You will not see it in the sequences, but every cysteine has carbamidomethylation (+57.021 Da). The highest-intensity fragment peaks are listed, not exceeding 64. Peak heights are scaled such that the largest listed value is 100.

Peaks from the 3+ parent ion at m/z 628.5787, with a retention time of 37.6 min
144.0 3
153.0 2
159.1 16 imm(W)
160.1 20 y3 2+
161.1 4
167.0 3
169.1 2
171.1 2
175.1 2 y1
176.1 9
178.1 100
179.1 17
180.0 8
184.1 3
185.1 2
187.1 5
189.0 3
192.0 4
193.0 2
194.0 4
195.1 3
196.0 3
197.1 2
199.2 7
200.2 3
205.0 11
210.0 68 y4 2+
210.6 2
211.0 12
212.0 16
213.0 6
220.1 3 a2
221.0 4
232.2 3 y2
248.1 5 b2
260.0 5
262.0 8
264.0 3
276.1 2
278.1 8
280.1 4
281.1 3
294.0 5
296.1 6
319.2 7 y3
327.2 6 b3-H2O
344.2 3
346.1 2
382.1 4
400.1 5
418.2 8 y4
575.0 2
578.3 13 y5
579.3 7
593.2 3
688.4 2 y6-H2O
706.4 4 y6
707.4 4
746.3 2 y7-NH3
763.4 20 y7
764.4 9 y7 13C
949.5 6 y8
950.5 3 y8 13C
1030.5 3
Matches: {"SCPNDCSNWGQCVSGR": "very strong, 99%"}
Molecular formula: C72H110N26O28S3
Calculated monoisotopic mass: 1882.7145 Da
Precursor error: -0.1 ppm
Backbone bonds with an ion: 9 of 15
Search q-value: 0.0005
Precursor neutral mass: 1882.714 Da
Order taken from the database: S1-C2, P3-N8

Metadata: Digested with trypsin. Frag. method: HCD. Low-resolution MS/MS; allow 0.5 m/z on fragment masses.